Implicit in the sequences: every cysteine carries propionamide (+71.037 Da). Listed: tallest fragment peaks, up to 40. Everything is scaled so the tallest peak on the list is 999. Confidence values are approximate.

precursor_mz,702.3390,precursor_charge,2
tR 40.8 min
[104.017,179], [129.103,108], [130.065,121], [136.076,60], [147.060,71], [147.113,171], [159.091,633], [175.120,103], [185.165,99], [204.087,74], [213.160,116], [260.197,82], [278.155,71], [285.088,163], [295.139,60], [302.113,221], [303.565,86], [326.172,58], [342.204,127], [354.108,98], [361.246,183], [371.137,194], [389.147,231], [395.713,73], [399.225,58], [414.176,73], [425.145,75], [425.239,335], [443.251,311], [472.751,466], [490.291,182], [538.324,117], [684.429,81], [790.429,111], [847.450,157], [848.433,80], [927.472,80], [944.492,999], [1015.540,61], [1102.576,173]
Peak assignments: y1 175.120 | y6 790.429 | y6^2 395.713 | y7 847.450 | y8 944.492 | y8^2 472.751 | y9 1015.540 | y10 1102.576 | b2 302.113 | b3 389.147 | y8-NH3 927.472 | b3-H2O 371.137 | imm Y 136.076 | imm W 159.091
Rank 1: WDSAPGPVQQYR
Est. probability: 99%
Monoisotopic mass: 1402.6630 Da | Precursor error: +0.3 ppm | Bonds covered: 6 of 11 | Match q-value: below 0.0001 | Protein's organism: Bos taurus | Order taken from the database: W1-D2, P7-Y11

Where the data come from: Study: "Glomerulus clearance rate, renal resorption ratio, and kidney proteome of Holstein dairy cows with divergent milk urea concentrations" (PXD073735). The analysed material came from Bos taurus. Experimental condition: strain: German Holstein; material: kidney cortex and medulla; medium: total mixed ration, 15% crude protein. Protease used: trypsin. Spectra were acquired on Q Exactive HF.